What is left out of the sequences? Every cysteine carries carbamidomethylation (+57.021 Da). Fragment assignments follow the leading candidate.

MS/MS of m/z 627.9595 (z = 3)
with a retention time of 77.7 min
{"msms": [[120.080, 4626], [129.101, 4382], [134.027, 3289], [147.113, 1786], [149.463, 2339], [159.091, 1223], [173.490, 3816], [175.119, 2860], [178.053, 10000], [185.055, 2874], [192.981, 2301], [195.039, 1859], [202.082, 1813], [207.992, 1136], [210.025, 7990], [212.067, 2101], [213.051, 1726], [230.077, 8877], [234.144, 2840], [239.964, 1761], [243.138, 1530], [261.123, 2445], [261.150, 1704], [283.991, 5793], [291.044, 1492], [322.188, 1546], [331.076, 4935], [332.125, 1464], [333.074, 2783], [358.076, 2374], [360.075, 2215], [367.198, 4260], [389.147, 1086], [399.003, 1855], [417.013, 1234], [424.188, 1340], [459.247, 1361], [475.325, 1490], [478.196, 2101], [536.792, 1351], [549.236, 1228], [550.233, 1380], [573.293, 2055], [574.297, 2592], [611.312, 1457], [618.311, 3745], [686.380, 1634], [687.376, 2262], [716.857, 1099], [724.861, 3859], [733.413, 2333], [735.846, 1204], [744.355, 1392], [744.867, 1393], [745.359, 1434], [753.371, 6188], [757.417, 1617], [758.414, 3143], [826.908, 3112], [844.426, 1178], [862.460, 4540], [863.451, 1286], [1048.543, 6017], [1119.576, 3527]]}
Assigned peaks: 147.113 -> y1 +K | 234.144 -> y2 +S | 475.325 -> y4 +KL | 733.413 -> y6 +EE | 862.460 -> y7 +E | 1048.543 -> y8 +W | 1119.576 -> y9 +A | 724.861 -> y13(2+) | 753.371 -> y14(2+) +G | 826.908 -> y15(2+) +F | 230.077 -> b2 +DN | 129.101 -> y1-18 | 744.355 -> y14-18(2+) | 744.867 -> y14-17(2+) | 212.067 -> b2-18 | 213.051 -> b2-17 | 202.082 -> a2 | 120.080 -> immonium F | 159.091 -> immonium W
Hits: {"DNFGGGNTAWEEEKLSK": 0.99}
PTMs: none
Monoisotopic mass: 1880.8541 Da
Explained intensity: 36%
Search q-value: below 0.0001
From protein: Protein disulfide isomerase Creld1 (Creld1, Q91XD7)
Location: 66-82

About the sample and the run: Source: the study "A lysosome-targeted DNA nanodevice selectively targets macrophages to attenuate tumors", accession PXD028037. The sample material stems from Mus musculus. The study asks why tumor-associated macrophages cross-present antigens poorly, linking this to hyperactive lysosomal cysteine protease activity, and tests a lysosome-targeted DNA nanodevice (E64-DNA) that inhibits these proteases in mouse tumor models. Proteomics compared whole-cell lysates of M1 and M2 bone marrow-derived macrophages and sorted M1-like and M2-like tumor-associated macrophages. The proteins underwent trypsin digestion. Acquisition: HCD on Orbitrap Fusion Lumos.